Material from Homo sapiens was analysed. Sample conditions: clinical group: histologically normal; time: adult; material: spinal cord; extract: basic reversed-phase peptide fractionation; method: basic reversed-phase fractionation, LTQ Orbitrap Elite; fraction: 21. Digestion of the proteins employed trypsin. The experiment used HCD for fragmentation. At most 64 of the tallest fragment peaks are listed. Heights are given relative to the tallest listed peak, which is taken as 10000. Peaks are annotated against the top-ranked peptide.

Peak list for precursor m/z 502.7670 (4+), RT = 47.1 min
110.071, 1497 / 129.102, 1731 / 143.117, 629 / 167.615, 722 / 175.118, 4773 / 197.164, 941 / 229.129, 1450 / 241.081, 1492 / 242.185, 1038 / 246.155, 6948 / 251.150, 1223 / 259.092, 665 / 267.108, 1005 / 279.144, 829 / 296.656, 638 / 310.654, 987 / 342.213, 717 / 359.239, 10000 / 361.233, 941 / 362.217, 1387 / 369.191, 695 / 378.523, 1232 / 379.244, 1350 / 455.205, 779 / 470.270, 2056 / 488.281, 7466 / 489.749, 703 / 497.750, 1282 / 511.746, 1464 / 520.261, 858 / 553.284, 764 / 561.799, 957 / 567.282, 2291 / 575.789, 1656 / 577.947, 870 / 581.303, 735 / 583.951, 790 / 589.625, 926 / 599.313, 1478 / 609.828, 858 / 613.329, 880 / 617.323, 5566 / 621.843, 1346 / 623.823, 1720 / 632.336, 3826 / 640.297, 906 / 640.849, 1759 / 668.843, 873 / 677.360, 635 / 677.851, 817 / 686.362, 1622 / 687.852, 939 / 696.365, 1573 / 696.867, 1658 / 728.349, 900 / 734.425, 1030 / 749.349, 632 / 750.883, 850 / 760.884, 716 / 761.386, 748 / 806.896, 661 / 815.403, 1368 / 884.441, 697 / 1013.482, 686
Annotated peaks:
m/z 110.071: imm(H)
m/z 175.118: y1
m/z 229.129: y2-NH3
m/z 241.081: internal EE-H2O
m/z 242.185: b2
m/z 246.155: y2
m/z 251.150: internal IH
m/z 259.092: internal EE
m/z 267.108: internal HE
m/z 310.654: b5-NH3²⁺
m/z 342.213: y3-NH3
m/z 359.239: y3
m/z 361.233: b3-H2O
m/z 362.217: b3-NH3
m/z 379.244: b3
m/z 470.270: y4-H2O
m/z 488.281: y4
m/z 567.282: b9-NH3²⁺
m/z 575.789: b9²⁺
m/z 589.625: y14³⁺
m/z 599.313: y5-H2O
m/z 613.329: y10-NH3²⁺
m/z 617.323: y5
m/z 621.843: y10²⁺
m/z 623.823: b10-NH3²⁺
m/z 632.336: b10²⁺
m/z 677.360: y11-H2O²⁺
m/z 677.851: y11-NH3²⁺
m/z 686.362: y11²⁺
m/z 687.852: b11-NH3²⁺
m/z 696.365: b11²⁺
m/z 696.867: b11²⁺ M+1
m/z 728.349: y6-NH3
m/z 749.349: b6-NH3
m/z 750.883: y12²⁺
m/z 760.884: b12²⁺
m/z 761.386: b12²⁺ M+1
m/z 806.896: y13-NH3²⁺
m/z 815.403: y13²⁺
Best candidate: KIHEEEVRELQEQ(deam)LAR (confidence 0.99)
Chemical formula: C85H142N26O30
Precursor mass error: +0.2 ppm
Order not shown by the fragments: K1-I2, V7-E9